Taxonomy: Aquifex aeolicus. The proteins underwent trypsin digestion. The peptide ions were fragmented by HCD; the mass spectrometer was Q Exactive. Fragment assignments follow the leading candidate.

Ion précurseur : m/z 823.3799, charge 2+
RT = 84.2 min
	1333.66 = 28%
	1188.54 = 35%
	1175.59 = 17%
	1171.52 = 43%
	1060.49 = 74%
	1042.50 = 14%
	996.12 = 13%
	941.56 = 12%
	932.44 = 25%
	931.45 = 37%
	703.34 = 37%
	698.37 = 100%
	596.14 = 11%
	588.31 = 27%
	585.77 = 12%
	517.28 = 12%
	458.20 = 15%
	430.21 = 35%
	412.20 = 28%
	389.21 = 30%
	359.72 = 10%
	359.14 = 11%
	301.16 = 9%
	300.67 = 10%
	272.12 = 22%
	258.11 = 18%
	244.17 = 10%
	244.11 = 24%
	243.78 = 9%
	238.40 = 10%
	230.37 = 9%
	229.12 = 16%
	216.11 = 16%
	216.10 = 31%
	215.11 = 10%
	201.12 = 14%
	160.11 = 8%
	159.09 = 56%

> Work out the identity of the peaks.
389.21 [y3], 517.28 [y4], 588.31 [y5], 703.34 [y6], 931.45 [y8], 1060.49 [y9], 1188.54 [y10], 215.11 [b2], 272.12 [b3], 458.20 [b4], 1042.50 [y9-18], 1171.52 [y10-17], 585.77 [y10-18^2+], 430.21 [a4], 201.12 [int DL-28], 216.11 [int GW-28], 229.12 [int DL], 244.11 [int GW], 258.11 [int QE], 359.14 [int DGW], 159.09 [immonium W]

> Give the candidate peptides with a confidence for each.
VDGWQEDLDAQNQK 0.99

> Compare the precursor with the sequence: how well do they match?
Calculation gives m/z 823.3763, hence an error of +4.4 ppm.